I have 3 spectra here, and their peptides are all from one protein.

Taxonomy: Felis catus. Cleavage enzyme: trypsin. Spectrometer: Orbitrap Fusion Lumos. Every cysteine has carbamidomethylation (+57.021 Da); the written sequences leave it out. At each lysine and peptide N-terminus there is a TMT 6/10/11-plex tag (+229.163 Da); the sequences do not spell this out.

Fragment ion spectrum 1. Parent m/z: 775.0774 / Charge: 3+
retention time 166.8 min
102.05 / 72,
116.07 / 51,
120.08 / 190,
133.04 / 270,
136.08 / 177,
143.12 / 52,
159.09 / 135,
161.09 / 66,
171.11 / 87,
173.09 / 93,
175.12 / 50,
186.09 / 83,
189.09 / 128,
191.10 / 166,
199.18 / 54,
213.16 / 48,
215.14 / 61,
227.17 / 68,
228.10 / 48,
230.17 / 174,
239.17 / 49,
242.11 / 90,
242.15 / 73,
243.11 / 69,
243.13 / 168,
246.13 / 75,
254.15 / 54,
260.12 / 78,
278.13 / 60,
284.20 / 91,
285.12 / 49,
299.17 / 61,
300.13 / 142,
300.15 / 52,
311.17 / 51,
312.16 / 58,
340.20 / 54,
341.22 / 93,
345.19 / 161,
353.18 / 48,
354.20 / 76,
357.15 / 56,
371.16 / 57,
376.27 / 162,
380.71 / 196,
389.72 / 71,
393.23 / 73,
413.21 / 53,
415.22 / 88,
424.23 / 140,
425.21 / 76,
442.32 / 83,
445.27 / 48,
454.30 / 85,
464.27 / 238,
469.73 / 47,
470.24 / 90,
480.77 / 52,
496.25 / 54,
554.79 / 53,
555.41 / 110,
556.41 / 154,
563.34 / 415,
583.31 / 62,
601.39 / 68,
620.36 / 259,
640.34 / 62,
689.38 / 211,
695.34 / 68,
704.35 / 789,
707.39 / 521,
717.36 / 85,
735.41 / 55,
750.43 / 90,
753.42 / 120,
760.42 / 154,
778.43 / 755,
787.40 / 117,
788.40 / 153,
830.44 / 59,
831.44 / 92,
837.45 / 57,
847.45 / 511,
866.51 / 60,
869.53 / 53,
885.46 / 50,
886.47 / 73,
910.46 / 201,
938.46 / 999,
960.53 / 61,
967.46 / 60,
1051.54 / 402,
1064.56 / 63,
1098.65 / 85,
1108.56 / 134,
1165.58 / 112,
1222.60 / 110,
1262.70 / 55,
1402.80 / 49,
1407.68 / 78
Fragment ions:
102.05	E immonium
133.04	C(cam) immonium
136.08	Y immonium
173.09	y2-18
191.10	y2
230.17	cleaved tag
242.15	GIA internal
243.11	GGQ internal
260.12	y3-18
278.13	y3
284.20	IAV internal
299.17	QGI internal
300.13	GGGQ internal
341.22	GIAV internal
393.23	b1
464.27	b2
563.34	b3
620.36	b4
689.38	b5-18
707.39	b5
750.43	a6
760.42	b6-18
778.43	b6
910.46	a7
938.46	b7
1051.54	b8
1108.56	b9
1165.58	b10
1222.60	b11
1407.68	b13
Best hit: YAVGSACIGGGQGIAVIIESTA
Match confidence: 99%

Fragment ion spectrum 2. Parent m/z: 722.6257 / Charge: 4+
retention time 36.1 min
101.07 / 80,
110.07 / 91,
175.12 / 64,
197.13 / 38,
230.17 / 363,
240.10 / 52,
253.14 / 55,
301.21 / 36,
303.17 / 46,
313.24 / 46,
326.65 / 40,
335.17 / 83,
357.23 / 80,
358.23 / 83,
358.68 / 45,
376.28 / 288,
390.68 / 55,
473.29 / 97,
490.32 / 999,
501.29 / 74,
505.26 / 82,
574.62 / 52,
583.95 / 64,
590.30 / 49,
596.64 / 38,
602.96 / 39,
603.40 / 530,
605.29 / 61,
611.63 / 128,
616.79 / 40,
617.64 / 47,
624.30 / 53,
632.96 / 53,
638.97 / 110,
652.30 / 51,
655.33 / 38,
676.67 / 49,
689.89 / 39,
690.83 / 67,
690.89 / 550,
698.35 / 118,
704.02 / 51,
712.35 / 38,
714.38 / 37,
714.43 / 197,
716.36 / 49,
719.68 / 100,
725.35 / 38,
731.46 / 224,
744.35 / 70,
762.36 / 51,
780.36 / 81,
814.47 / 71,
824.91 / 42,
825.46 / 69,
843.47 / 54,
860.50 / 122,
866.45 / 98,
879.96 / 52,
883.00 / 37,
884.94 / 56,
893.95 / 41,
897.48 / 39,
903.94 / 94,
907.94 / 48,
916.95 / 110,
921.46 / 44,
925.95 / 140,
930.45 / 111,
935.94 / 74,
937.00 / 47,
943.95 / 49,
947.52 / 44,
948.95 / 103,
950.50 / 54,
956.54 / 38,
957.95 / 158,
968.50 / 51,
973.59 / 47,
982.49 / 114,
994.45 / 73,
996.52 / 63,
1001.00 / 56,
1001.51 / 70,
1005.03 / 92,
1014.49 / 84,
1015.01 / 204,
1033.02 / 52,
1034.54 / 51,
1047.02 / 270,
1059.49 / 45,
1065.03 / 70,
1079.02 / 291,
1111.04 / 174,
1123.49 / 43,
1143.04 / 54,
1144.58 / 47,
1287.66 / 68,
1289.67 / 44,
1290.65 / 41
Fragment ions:
101.07	Q immonium
110.07	H immonium
230.17	cleaved tag
358.23	b1
376.28	y1
473.29	y2-17
490.32	y2
505.26	b2
603.40	y3
605.29	b13(3+)
624.30	a3
638.97	b14(3+)
652.30	b3
676.67	b15(3+)
714.43	y4-17
716.36	b4-64
719.68	b16(3+)
731.46	y4
744.35	b10(2+)
762.36	b17(3+)
780.36	b4
814.47	y12(2+)
843.47	y5-17
860.50	y5
883.00	y13(2+)
930.45	b6-64
947.52	y14(2+)
948.95	b14-18(2+)
957.95	b14(2+)
973.59	y6
994.45	b6
996.52	y15-17(2+)
1005.03	y15(2+)
1014.49	b15(2+)
1079.02	b16(2+)
1123.49	b7
1143.04	b17(2+)
Best hit: QM[+15.9949]M[+15.9949]QVDEHARPQTTLEQLNK
Match confidence: 99%

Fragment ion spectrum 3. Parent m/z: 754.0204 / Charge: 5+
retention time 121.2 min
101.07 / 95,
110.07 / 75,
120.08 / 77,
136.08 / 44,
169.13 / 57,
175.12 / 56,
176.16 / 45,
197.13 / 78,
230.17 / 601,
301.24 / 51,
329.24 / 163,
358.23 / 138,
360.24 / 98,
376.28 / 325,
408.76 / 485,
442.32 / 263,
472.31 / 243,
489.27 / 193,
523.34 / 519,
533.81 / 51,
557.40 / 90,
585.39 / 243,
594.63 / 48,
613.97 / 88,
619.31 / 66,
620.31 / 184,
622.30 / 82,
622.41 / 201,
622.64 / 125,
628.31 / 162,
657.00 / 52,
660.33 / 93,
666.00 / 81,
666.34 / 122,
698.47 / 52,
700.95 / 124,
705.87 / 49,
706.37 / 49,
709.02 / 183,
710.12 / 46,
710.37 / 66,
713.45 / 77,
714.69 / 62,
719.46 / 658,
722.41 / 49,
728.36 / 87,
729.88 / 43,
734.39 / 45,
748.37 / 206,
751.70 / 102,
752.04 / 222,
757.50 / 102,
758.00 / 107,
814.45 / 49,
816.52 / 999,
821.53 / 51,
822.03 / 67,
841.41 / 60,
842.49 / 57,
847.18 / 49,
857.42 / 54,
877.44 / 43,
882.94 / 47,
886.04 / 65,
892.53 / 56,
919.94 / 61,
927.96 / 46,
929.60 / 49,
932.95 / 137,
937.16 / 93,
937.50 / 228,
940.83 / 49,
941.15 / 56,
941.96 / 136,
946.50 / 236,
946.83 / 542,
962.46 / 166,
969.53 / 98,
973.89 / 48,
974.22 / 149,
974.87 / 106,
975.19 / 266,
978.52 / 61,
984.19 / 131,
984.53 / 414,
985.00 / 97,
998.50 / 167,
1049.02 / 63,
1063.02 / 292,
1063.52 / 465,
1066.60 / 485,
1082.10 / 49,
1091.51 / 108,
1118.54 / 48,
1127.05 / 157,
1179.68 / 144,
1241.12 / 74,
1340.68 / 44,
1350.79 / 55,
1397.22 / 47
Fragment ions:
101.07	Q immonium
110.07	H immonium
120.08	F immonium
169.13	PV-28 internal
197.13	PV internal
230.17	cleaved tag
358.23	b1
360.24	y4(2+)
376.28	y1
408.76	y5(2+)
472.31	NK internal
489.27	b2
523.34	y2
585.39	LNK internal
594.63	b13(3+)
620.31	b3
622.41	y3
628.31	b14(3+)
666.00	b15(3+)
666.34	b15(3+) iso1
698.47	LNKL internal
700.95	y8(2+)
709.02	b16(3+)
713.45	QLNK internal
719.46	y4
728.36	b10(2+)
748.37	b4
751.70	b17(3+)
752.04	b17(3+) iso1
757.50	y9(2+)
758.00	y9(2+) iso1
816.52	y5
821.53	y10(2+)
822.03	y10(2+) iso1
886.04	y11(2+)
892.53	y19(3+)
929.60	y6
932.95	b14-18(2+)
941.96	b14(2+)
946.50	b20(3+)
946.83	b20(3+) iso1
962.46	b6
973.89	y21(3+)
984.19	b21(3+)
984.53	b21(3+) iso1
998.50	b15(2+)
1063.02	b16(2+)
1063.52	b16(2+) iso1
1091.51	b7
1118.54	b17-17(2+)
1127.05	b17(2+)
Best hit: QMMQVDEHARPQTTLEQLNKLPPVFK
Match confidence: 99%

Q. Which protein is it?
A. Acetyl-CoA acyltransferase 2 (ACAA2, A0ABI7Y556).

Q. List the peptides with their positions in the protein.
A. QMMQVDEHARPQTTLEQLNK (215-234), QMMQVDEHARPQTTLEQLNKLPPVFK (215-240), YAVGSACIGGGQGIAVIIESTA (376-397).

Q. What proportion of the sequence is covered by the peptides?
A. That is 48 of 397 residues, so 12%.